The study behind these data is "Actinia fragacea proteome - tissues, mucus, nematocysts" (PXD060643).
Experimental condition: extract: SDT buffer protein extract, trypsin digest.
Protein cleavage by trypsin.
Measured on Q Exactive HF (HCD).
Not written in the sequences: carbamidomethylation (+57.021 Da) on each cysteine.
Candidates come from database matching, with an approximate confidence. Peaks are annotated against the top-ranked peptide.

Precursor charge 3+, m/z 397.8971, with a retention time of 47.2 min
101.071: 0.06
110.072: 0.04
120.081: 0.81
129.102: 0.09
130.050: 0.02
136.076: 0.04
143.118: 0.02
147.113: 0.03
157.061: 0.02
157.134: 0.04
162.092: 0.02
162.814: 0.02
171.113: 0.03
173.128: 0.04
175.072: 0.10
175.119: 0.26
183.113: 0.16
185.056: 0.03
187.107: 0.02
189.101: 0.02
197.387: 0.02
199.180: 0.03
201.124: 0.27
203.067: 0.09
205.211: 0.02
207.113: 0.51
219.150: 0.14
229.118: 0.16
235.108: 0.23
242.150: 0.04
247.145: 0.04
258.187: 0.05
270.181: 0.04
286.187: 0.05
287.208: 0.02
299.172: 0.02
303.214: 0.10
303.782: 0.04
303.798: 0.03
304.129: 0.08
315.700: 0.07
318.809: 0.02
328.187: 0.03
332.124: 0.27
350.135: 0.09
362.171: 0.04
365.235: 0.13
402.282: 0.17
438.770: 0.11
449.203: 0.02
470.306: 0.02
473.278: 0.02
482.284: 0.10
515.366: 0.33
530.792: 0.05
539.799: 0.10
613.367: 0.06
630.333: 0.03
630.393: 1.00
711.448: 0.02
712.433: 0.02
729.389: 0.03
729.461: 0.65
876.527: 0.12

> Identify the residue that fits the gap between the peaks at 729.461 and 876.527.
Subtraction gives 147.066, which matches the residue mass of phenylalanine (F) (147.068).

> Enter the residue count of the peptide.
10 residues in total.

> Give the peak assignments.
{"y1 +R": 175.119, "y2 +K": 303.214, "y3 +V": 402.282, "y4 +L": 515.366, "y4^2+": 258.187, "y5 +D": 630.393, "y5^2+": 315.700, "y6 +V": 729.461, "y6^2+": 365.235, "y7 +F": 876.527, "y7^2+": 438.770, "y8^2+ +S": 482.284, "y9^2+ +D": 539.799, "b2 +LD": 229.118, "y2-NH3": 286.187, "y5-NH3": 613.367, "y6-H2O": 711.448, "y6-NH3": 712.433, "y8-H2O^2+": 473.278, "y9-H2O^2+": 530.792, "a2": 201.124, "internal DS-CO": 175.072, "internal DS-H2O": 185.056, "internal DS": 203.067, "internal SF-CO": 207.113, "internal FV-CO": 219.150, "internal SF": 235.108, "internal FV": 247.145, "internal VDL": 328.187, "internal DSF-H2O": 332.124, "internal DSF": 350.135, "internal FVD": 362.171, "internal DSFV": 449.203, "F immonium": 120.081}

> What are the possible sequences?
LDSFVDLVKR (secure, 99%)

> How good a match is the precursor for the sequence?
Error in ppm: +3.0 (calculated m/z 397.8959).

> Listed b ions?
b2.

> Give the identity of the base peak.
m/z 630.393: y5, the last 5 residues (DLVKR), charge 1+.

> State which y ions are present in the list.
y1, y2, y3, y4, y5, y6, y7, y8 and y9.